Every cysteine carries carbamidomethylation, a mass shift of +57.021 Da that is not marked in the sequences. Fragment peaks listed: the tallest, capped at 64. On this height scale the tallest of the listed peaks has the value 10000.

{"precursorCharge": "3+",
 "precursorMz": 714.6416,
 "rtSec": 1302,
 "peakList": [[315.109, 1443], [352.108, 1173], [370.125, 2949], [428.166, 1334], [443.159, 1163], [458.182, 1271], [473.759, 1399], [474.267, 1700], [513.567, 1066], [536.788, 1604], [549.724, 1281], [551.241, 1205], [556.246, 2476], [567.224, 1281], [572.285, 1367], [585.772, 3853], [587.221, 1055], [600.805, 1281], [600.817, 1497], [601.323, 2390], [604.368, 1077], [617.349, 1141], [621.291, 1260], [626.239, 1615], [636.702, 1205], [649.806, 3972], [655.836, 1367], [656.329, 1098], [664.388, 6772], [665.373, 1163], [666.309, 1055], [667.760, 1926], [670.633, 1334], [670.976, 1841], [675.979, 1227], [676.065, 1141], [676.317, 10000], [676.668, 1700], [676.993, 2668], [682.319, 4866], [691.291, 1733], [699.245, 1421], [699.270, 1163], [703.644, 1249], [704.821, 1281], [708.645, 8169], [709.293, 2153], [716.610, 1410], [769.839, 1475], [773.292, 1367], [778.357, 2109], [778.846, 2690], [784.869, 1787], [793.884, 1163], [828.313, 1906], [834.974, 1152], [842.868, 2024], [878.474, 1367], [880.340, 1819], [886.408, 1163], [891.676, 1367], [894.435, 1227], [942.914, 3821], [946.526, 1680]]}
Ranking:
1) QEEAEEQGAGS(+79.97)PGQPAHLAR (confidence 90%)
PTMs: phosphorylation on S11
Calculated monoisotopic mass: 2140.9175 Da
Share of listed intensity explained: 38%
Protein: Pleckstrin homology domain-containing family F member 1 (PLEKHF1, Q96S99)
Position in protein: 217-236
Protein's organism: Homo sapiens
Observed mass: 2140.903 Da
Assigned peaks:
mz,ion
370.13,b3-NH3
458.18,b4
473.76,y9(2+)
536.79,y11-H3PO4(2+)
585.77,y11(2+)
587.22,b5
600.82,y13-H3PO4(2+)
621.29,y12(2+)
649.81,y13(2+)
664.39,y6
699.25,b6-NH3
704.82,y14-H2O(2+)
708.65,precursor-H2O(3+)
769.84,y15-NH3(2+)
778.36,y15(2+)
793.88,y16-H3PO4(2+)
842.87,y16(2+)
942.91,y18(2+)
946.53,y9

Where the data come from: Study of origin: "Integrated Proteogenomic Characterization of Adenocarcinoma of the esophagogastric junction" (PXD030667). The origin of the sample is Homo sapiens. Tissue ground in liquid nitrogen, Triton X-100 lysis, TCA precipitation, trypsin digestion; IMAC phosphopeptide enrichment for phosphoproteome; nanoElute nanoLC on 25 cm C18 column, timsTOF Pro in PASEF mode. Digestion was done with trypsin.